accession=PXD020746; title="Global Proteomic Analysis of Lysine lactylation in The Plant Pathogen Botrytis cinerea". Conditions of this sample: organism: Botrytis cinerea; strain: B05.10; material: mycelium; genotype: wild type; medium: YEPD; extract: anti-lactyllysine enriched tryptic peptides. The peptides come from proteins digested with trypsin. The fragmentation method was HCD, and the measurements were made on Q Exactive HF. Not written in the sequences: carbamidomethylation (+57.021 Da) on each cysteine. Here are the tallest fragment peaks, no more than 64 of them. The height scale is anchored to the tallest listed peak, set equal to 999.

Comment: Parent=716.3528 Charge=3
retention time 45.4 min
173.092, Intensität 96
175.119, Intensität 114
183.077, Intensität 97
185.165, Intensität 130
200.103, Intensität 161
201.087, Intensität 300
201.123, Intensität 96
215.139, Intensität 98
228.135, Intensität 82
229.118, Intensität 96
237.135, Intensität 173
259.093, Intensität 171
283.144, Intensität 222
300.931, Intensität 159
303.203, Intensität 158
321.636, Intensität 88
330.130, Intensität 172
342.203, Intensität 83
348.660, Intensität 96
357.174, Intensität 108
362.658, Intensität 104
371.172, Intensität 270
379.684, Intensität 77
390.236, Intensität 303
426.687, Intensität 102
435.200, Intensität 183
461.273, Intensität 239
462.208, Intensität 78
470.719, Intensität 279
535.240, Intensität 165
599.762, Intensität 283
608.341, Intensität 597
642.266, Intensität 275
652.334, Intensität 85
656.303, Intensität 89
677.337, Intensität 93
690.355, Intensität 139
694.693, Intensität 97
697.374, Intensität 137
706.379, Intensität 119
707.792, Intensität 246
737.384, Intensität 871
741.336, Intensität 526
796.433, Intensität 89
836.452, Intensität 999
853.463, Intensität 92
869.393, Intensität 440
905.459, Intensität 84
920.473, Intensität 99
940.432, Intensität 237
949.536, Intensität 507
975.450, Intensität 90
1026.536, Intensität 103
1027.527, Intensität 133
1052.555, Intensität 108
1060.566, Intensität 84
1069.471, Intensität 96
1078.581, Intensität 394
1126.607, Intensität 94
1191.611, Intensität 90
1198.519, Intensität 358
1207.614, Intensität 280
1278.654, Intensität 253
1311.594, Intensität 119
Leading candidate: VHGM[Oxidation]SNVQAEELVEFASGVK
Posterior probability: 0.99
Alternatives: none in contention
Mods: oxidation on M4
Monoisotopic mass: 2146.0365 Da
Precursor mass error: +0.0 ppm
Backbone bonds with an ion: 13 of 19
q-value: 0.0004
Precursor neutral mass: 2146.037 Da
Fragment ions: 173.09 internal AE-28 | 183.08 internal AE-18 | 200.10 internal QA | 201.09 internal AE | 201.12 internal VE-28 | 228.14 internal VQ | 229.12 internal VE | 237.14 b2 | 259.09 internal EE | 303.20 y3 | 321.64 b6^2 | 330.13 internal AEE | 342.20 internal ELV | 362.66 b7-17^2 | 371.17 b7^2 | 390.24 y4 | 426.69 b8-17^2 | 435.20 b8^2 | 461.27 y5 | 462.21 b9-17^2 | 470.72 b9^2 | 535.24 b10^2 | 599.76 b11^2 | 608.34 y6 | 642.27 b6 | 656.30 b12^2 | 677.34 b7-64 | 737.38 y7 | 741.34 b7 | 836.45 y8 | 869.39 b8 | 940.43 b9 | 949.54 y9 | 1060.57 y10-18 | 1069.47 b10 | 1078.58 y10 | 1198.52 b11 | 1207.61 y11 | 1278.65 y12 | 1311.59 b12